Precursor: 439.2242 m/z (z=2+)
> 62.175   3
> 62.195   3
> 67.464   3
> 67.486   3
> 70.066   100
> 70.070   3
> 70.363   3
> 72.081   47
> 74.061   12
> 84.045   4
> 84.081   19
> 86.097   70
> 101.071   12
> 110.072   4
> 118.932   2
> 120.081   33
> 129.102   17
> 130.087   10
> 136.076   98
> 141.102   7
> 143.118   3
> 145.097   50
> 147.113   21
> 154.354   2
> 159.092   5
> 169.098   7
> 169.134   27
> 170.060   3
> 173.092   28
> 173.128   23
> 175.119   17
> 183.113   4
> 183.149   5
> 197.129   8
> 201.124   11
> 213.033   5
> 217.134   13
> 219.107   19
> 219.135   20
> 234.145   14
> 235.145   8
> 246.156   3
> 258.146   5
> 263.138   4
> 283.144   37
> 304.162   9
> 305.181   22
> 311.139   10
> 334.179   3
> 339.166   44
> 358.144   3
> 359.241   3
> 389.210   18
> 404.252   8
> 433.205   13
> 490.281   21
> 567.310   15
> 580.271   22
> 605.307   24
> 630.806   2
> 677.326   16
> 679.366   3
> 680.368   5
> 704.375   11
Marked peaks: 147.113 y1, 234.145 y2, 305.181 y3, 404.252 y4, 567.310 y5, 311.139 b2, 129.102 y1-H2O, 130.087 y1-NH3, 283.144 a2, 258.146 int(VAS), 334.179 int(YVA), 72.081 V immonium, 84.081 K-NH3 immonium, 120.081 F immonium, 136.076 Y immonium
Possible peptides:
* YFYVASK (highly likely, 90%)
Modifications: none | Elemental formula: C44H60N8O11 | Calculated monoisotopic mass: 876.4382 Da | Error: -4.9 ppm | Matched intensity: 34% | Measured neutral mass: 876.434 Da | Order not shown by the fragments: Y1-F2

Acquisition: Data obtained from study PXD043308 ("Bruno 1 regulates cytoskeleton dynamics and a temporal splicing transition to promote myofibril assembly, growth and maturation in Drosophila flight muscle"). Organism: Drosophila melanogaster. Experimental condition: material: flight muscle. The proteins had been digested by trypsin. MS2 spectra: HCD, acquired on Q Exactive HF.